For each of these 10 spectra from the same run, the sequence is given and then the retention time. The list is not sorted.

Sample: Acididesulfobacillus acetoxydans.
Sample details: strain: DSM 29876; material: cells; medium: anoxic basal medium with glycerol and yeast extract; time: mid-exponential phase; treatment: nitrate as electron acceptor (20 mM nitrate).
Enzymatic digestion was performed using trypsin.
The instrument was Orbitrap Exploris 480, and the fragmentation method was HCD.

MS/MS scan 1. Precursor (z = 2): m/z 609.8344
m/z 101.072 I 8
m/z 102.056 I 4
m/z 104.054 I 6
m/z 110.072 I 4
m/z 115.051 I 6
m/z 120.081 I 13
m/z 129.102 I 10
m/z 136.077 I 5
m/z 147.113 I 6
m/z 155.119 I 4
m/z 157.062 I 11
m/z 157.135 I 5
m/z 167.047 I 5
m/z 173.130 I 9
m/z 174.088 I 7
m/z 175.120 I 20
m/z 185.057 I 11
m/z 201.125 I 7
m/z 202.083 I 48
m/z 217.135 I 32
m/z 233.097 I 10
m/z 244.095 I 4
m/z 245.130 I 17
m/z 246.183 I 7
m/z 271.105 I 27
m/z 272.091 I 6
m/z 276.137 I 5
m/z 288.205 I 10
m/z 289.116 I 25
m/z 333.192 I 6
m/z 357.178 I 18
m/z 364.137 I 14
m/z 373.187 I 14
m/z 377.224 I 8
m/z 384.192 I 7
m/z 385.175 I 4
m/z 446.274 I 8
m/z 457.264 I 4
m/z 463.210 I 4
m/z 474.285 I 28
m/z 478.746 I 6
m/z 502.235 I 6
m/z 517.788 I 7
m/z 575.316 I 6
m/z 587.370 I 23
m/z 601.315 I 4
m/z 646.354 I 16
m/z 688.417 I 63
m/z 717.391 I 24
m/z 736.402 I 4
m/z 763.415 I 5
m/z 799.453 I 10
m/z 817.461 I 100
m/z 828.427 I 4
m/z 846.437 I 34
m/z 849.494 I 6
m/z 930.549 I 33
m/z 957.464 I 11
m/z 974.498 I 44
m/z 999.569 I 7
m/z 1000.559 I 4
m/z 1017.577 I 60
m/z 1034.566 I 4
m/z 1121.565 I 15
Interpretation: SNSLETLWLR (almost certain)
Assigned peaks:
- y6, 817.461
- y5, 688.417
- y8, 1017.577
- b2, 202.083
- y7, 930.549
- y3, 474.285
- b3-H2O, 271.105
- b3, 289.116
- y4, 587.370
- y1, 175.120
- b2-NH3, 185.057
- y2, 288.205
- y6-H2O, 799.453
- internal SL-CO, 173.130
- y8-H2O, 999.569
- internal SL, 201.125
- a2, 174.088
- b4-H2O, 384.192
- b3-NH3, 272.091
- p-NH3 2+, 601.315
- Imm-E, 102.056
- y8-NH3, 1000.559
- b4-NH3, 385.175
Retention time: 33.2 min

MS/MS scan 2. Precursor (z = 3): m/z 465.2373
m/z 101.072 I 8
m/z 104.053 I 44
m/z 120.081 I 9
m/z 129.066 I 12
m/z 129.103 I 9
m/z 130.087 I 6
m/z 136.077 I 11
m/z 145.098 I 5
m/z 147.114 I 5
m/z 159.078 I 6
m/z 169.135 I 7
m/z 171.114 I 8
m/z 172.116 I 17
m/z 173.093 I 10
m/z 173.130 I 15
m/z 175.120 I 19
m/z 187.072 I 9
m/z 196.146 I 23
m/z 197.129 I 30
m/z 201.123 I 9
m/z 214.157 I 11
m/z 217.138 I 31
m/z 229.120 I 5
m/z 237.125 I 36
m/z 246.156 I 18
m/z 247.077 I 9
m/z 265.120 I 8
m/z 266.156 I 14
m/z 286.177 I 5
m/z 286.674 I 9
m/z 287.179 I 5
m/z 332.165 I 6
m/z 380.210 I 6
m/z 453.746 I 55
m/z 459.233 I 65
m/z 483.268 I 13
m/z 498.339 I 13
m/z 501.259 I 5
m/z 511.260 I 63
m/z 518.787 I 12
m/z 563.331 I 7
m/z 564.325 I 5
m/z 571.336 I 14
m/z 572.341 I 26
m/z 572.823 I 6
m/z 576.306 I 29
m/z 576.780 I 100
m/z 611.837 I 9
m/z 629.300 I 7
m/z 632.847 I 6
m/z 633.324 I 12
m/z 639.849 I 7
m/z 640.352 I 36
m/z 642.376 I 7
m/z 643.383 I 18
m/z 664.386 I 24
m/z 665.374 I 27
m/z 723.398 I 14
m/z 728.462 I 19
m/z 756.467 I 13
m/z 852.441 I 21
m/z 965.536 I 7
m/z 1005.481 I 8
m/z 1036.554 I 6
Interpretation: QIMDFIDREAR (almost certain)
Assigned peaks:
- y9 2+, 576.780
- p-H2O 3+, 459.233
- y8 2+, 511.260
- y7 2+, 453.746
- Imm-M, 104.053
- y1, 175.120
- y2, 246.156
- y4 2+, 266.156
- y10 2+, 633.324
- a2, 214.157
- internal ID-CO, 201.123
- internal MD, 247.077
- Imm-F, 120.081
- a1, 101.072
- y5-NH3, 629.300
- y6 2+, 380.210
- internal ID, 229.120
Looks chimeric with: ATIAPWIR, 2+, precursor 464.28. Ions: b2 173.093, b3 286.177, y4 571.336, b6 640.352, y5 642.376
Retention time: 26.3 min

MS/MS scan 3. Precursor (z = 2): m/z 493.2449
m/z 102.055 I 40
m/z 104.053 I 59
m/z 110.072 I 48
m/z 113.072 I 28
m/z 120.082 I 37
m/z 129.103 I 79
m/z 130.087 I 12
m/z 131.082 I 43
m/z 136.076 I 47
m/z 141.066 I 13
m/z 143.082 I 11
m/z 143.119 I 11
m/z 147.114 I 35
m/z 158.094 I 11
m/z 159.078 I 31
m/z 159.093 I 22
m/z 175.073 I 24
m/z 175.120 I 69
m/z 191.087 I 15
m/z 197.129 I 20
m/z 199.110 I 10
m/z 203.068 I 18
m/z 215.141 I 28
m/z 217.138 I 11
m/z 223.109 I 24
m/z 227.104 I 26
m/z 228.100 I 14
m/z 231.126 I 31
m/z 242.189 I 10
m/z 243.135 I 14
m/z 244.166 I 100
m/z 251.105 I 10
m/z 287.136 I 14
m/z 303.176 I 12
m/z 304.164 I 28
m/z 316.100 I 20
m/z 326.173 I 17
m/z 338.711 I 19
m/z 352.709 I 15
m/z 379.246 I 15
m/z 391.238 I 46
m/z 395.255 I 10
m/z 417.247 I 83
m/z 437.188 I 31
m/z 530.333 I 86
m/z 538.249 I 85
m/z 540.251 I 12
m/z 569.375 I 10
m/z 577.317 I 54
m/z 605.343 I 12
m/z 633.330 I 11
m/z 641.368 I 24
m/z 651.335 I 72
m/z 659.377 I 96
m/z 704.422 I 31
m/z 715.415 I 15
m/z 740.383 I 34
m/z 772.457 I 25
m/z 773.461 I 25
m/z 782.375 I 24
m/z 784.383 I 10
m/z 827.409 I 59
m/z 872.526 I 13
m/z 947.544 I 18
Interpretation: GTSYWFPK (almost certain)
Assigned peaks:
- y2, 244.166
- y1-H2O, 129.103
- y6, 827.409
- y4, 577.317
- Imm-Y, 136.076
- y3, 391.238
- a2, 131.082
- Imm-F, 120.082
- y1, 147.114
- y5, 740.383
- b2, 159.078
- internal SYW, 437.188
- Imm-W, 159.093
- b3-H2O, 228.100
- b2-H2O, 141.066
- y1-NH3, 130.087
Looks chimeric with: IKHPEVLEILER, 3+, precursor 492.63. Ions: y1 175.120, b2 242.189, y2 304.164, b3 379.246, y3 417.247, y4 530.333, b5 605.343, y5 659.377, y6 772.457
Retention time: 25.6 min

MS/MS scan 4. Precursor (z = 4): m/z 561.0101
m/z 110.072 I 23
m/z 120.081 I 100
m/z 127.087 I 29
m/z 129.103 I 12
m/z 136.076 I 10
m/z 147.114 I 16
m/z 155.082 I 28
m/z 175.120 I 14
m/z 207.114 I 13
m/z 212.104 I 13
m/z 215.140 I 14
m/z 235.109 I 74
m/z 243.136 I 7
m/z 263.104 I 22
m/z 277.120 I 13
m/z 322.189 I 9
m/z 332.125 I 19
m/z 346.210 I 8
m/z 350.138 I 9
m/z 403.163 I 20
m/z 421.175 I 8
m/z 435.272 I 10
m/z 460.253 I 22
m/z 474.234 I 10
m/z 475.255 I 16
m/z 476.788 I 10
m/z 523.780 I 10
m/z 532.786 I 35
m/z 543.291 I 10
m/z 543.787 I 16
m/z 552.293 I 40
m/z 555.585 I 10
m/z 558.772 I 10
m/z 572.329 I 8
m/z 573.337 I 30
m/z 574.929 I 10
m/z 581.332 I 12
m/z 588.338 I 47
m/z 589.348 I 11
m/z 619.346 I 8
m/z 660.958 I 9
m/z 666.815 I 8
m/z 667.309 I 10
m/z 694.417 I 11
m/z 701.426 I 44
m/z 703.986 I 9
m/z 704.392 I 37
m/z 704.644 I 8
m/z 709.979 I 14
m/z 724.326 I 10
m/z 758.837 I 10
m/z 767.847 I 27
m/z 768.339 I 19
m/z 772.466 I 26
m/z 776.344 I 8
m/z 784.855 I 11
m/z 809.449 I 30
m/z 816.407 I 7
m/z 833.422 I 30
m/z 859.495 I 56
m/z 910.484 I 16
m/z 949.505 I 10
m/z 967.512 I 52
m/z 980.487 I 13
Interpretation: IEEFHQEIHDM(ox)DEHLFR (almost certain)
Assigned peaks:
- Imm-F, 120.081
- Imm-H, 110.072
- a2, 215.140
- y16 3+, 709.979
- y1, 175.120
- y12-NH3 2+, 784.855
- y13 3+, 574.929
- y3, 435.272
- y2, 322.189
- y4, 572.329
- b2, 243.136
- y6, 816.407
Looks chimeric with: DFSAIIEQAK, 2+, precursor 561.30. Ions: y1 147.114, b2 263.104, y3 346.210, b3 350.138, b4 421.175, y4 475.255, y5 588.338, y6 701.426, y7 772.466, y8 859.495
Retention time: 30.0 min

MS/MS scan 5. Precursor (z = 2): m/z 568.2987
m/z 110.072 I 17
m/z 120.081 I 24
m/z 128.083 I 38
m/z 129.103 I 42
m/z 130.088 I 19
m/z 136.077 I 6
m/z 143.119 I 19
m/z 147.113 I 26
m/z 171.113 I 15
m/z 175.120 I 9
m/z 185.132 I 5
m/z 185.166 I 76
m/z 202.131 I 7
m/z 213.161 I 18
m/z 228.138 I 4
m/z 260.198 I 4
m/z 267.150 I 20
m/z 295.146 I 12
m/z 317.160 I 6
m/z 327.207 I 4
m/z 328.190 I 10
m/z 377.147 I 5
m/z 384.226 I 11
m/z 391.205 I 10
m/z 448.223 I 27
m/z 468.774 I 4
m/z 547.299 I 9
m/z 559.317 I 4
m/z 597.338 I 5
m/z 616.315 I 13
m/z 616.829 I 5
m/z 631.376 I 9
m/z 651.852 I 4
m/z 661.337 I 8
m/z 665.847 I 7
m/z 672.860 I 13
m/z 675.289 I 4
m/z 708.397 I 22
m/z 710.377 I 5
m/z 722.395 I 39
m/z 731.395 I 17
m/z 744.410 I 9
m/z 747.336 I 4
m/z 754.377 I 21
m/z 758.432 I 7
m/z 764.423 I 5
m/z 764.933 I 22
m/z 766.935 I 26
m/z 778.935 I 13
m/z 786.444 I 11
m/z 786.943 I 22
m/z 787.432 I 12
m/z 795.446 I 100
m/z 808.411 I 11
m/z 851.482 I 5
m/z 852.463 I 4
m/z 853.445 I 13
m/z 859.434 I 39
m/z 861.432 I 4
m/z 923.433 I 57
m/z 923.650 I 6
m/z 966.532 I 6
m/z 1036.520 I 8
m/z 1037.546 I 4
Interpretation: VIDFNVGPM(ox)K (almost certain)
Assigned peaks:
- a2, 185.166
- y8, 923.433
- y1-H2O, 129.103
- y8-CH4SO, 859.434
- y4, 448.223
- y1, 147.113
- Imm-F, 120.081
- y1-NH3, 130.088
- b2, 213.161
- y4-CH4SO, 384.226
- y7, 808.411
- y3, 391.205
- b3, 328.190
- y7-CH4SO, 744.410
- y5, 547.299
- y9, 1036.520
- y6, 661.337
- y6-CH4SO, 597.338
- internal DFN, 377.147
- y3-CH4SO, 327.207
Retention time: 21.9 min

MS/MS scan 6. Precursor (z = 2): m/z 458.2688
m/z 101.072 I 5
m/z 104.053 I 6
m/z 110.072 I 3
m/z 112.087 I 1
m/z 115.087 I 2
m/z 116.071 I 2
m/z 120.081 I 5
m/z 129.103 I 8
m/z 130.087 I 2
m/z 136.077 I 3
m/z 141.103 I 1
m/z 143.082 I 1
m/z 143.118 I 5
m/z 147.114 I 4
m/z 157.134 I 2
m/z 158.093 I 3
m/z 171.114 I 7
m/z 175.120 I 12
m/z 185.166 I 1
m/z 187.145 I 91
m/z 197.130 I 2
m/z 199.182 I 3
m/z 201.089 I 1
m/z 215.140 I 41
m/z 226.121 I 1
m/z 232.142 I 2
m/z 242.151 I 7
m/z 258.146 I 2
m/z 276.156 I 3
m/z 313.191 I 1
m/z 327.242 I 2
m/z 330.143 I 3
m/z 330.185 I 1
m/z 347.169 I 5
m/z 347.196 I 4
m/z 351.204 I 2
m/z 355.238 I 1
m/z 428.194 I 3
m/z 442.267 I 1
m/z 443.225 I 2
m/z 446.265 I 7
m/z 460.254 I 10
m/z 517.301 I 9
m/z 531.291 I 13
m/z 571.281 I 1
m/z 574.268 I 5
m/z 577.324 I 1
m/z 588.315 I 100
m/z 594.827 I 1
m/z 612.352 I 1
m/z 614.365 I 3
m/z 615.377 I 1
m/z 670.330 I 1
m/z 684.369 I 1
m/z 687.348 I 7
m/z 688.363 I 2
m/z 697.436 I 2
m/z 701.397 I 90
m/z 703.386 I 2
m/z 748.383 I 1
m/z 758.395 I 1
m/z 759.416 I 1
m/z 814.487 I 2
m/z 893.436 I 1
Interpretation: TLIGAIGDR (almost certain)
Assigned peaks:
- y6, 588.315
- a2, 187.145
- y7, 701.397
- b2, 215.140
- y5, 531.291
- y1, 175.120
- y4, 460.254
- internal IGA, 242.151
- internal IG, 171.114
- internal IG-CO, 143.118
- y3, 347.169
- y3-NH3, 330.143
- y1-NH3, 158.093
- b2-H2O, 197.130
- y8, 814.487
- y7 2+, 351.204
- y4-NH3, 443.225
- y7-NH3, 684.369
- y6-NH3, 571.281
- internal LIGA, 355.238
- Imm-R-NH3, 112.087
Looks chimeric with: MNKAELVAAVAEK, 3+, precursor 458.59. Ions: y1 147.114, y2 276.156, y3 347.196, y4 446.265, y5 517.301, b5 574.268
Retention time: 20.0 min

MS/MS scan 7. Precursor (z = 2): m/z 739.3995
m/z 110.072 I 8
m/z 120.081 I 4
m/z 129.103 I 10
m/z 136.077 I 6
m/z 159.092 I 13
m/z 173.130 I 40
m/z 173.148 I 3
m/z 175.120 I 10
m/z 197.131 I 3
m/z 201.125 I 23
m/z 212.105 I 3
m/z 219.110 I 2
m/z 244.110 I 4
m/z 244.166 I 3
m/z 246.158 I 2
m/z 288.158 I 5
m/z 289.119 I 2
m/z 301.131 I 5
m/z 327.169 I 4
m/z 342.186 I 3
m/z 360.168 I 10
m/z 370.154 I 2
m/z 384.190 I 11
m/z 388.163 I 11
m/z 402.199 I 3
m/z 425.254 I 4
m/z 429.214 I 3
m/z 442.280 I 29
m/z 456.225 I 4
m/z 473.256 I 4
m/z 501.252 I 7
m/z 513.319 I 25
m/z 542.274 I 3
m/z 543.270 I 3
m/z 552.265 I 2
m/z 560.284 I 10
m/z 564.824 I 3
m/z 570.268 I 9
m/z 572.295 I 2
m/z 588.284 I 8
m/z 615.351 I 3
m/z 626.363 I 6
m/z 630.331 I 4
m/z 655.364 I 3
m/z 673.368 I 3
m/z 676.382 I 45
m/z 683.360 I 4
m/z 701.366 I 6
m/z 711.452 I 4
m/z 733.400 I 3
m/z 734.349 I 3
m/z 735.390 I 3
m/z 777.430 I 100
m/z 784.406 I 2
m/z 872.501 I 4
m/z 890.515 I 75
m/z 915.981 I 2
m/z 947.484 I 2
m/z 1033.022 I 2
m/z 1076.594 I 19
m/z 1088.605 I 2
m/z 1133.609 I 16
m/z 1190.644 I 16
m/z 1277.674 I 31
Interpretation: SLSGGWLTYAPVAR (almost certain)
Assigned peaks:
- y7, 777.430
- y8, 890.515
- y6, 676.382
- a2, 173.130
- y12, 1277.674
- y4, 442.280
- y5, 513.319
- b2, 201.125
- y9, 1076.594
- y11, 1190.644
- y10, 1133.609
- Imm-W, 159.092
- b5-H2O, 384.190
- internal SGGW, 388.163
- y1, 175.120
- a6, 560.284
- b6-H2O, 570.268
- b6, 588.284
- b7, 701.366
- Imm-Y, 136.077
- internal GGW, 301.131
- b3, 288.158
- y12-H2O 2+, 630.331
- y4-NH3, 425.254
- b7-H2O, 683.360
- b4-H2O, 327.169
- y8-H2O, 872.501
- internal GW, 244.110
- a7, 673.368
- b5, 402.199
- internal PV, 197.131
- b8-H2O, 784.406
- y2, 246.158
Retention time: 32.0 min

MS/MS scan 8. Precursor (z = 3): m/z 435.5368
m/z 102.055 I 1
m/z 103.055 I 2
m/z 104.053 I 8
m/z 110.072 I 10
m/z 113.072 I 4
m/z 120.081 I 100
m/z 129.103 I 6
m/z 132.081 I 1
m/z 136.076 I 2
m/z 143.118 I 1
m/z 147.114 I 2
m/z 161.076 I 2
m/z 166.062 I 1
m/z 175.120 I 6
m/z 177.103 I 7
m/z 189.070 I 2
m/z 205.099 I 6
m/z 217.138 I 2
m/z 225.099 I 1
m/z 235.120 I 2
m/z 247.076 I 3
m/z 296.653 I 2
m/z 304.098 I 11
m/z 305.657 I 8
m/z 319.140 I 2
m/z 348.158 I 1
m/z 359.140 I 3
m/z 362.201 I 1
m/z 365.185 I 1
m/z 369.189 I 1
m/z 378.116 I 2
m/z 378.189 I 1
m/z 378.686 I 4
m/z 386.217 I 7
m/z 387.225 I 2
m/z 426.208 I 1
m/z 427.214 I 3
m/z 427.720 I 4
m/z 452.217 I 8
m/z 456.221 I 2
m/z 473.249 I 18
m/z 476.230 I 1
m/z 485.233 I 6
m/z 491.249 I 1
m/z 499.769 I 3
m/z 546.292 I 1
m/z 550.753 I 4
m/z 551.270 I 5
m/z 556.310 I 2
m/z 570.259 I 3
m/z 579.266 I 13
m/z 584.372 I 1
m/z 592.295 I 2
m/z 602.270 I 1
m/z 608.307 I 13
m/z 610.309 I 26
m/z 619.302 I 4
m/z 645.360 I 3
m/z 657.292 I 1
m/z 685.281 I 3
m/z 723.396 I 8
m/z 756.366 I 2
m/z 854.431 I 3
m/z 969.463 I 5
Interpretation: FGMDMIHSPNR (almost certain)
Assigned peaks:
- Imm-F, 120.081
- y5, 610.309
- y4, 473.249
- y10 2+, 579.266
- internal GMD, 304.098
- Imm-H, 110.072
- Imm-M, 104.053
- y6, 723.396
- y5 2+, 305.657
- y3, 386.217
- a2, 177.103
- b2, 205.099
- y1, 175.120
- y8 2+, 485.233
- y8, 969.463
- y7 2+, 427.720
- y9 2+, 550.753
- y7, 854.431
- internal MD, 247.076
- y10-H2O 2+, 570.259
- internal GM-CO, 161.076
- internal GM, 189.070
- y5-H2O 2+, 296.653
- y5-H2O, 592.295
- internal MDM, 378.116
- y4-NH3, 456.221
- y8-H2O 2+, 476.230
- internal HS, 225.099
- y6 2+, 362.201
- y3-NH3, 369.189
Retention time: 20.7 min

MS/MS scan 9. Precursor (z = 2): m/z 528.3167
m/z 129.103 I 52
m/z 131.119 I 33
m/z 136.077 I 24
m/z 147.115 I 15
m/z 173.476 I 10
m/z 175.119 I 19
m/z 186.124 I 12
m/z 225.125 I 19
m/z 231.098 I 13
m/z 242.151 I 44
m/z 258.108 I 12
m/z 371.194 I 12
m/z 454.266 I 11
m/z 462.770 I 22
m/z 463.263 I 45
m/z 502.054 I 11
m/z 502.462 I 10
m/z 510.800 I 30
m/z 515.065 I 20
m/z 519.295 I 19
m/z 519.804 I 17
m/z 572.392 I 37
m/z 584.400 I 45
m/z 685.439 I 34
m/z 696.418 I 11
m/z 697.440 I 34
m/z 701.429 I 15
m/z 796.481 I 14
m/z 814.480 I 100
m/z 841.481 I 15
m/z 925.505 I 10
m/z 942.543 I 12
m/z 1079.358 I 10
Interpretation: LQETPLRAK (almost certain)
Assigned peaks:
- y7, 814.480
- y1-H2O, 129.103
- y5, 584.400
- y8-NH3 2+, 463.263
- b2, 242.151
- y6, 685.439
- y8-H2O 2+, 462.770
- b2-NH3, 225.125
- p-NH3 2+, 519.804
- y1, 147.115
- y7-H2O, 796.481
- internal ET, 231.098
- y8, 942.543
- b3, 371.194
- internal QE, 258.108
- y8-NH3, 925.505
Retention time: 7.5 min

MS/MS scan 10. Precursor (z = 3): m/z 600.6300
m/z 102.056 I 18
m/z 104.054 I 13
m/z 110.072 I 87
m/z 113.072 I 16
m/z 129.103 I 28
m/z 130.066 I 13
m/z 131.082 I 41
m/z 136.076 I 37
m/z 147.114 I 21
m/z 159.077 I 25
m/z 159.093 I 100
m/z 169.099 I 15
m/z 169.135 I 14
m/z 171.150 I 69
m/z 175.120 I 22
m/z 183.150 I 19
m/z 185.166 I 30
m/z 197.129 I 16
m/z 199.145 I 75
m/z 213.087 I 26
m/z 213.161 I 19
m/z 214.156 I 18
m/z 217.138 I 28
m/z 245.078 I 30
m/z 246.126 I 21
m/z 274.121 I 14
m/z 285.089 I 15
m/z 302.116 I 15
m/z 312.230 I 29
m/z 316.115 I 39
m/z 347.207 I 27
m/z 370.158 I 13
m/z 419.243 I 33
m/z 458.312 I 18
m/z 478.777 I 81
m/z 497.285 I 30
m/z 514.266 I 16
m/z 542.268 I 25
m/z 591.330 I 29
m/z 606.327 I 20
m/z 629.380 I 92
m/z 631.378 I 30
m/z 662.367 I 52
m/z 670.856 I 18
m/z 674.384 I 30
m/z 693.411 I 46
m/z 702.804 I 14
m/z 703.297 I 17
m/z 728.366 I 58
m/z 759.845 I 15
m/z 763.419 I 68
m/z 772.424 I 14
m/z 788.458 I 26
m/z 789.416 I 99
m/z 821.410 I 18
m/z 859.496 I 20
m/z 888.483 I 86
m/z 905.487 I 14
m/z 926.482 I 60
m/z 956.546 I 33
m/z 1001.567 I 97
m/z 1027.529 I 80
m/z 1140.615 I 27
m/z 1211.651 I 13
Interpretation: ASWDEALTYTAGQMKK (almost certain)
Assigned peaks:
- Imm-W, 159.093
- y9, 1027.529
- y7, 763.419
- y8, 926.482
- y13 2+, 728.366
- y6, 662.367
- a2, 131.082
- internal DEA, 316.115
- Imm-Y, 136.076
- y5, 591.330
- y1-H2O, 129.103
- y10, 1140.615
- b2, 159.077
- y1, 147.114
- y11 2+, 606.327
- y12 2+, 670.856
- Imm-E, 102.056
- y14 2+, 821.410
- y9 2+, 514.266
- y11, 1211.651
- Imm-M, 104.054
Looks chimeric with: VVLVDTDIGLR, 2+, precursor 600.36. Ions: y1 175.120, b2 199.145, b3 312.230, y4 458.312, y6 674.384, y7 789.416, y8 888.483, y9 1001.567
Retention time: 27.9 min